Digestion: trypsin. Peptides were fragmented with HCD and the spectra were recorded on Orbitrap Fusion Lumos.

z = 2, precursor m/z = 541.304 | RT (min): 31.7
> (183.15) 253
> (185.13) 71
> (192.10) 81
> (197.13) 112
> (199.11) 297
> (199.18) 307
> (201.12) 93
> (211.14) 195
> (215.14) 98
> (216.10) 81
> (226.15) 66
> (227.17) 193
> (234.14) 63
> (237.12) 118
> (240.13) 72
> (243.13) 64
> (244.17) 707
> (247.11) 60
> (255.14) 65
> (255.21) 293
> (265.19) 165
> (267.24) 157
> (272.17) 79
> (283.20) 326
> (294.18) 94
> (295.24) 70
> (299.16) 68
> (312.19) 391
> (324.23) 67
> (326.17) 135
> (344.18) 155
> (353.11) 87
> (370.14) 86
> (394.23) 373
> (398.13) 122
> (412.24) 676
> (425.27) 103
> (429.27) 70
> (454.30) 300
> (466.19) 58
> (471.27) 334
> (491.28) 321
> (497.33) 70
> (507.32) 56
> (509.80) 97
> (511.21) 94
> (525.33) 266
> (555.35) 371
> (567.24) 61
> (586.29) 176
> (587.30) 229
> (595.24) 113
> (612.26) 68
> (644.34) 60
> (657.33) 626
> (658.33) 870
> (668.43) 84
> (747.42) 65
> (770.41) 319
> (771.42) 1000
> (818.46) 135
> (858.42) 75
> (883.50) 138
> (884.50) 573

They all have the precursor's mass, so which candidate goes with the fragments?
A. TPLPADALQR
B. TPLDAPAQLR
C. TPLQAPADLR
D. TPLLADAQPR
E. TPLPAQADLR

Which one? D, TPLLADAQPR. Matching the b and y ions to the spectrum gives 4 for A, 4 for B, 4 for C, 9 for D and 4 for E.

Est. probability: 0.99
Fragment assignments:
* 272.17 = y2 +PR
* 471.27 = y4 +AQ
* 586.29 = y5 +D
* 657.33 = y6 +A
* 770.41 = y7 +L
* 883.50 = y8 +L
* 199.11 = b2 +TP
* 312.19 = b3 +L
* 425.27 = b4 +L
* 255.14 = y2-NH3
* 294.18 = b3-H2O
* 324.23 = internal-PLL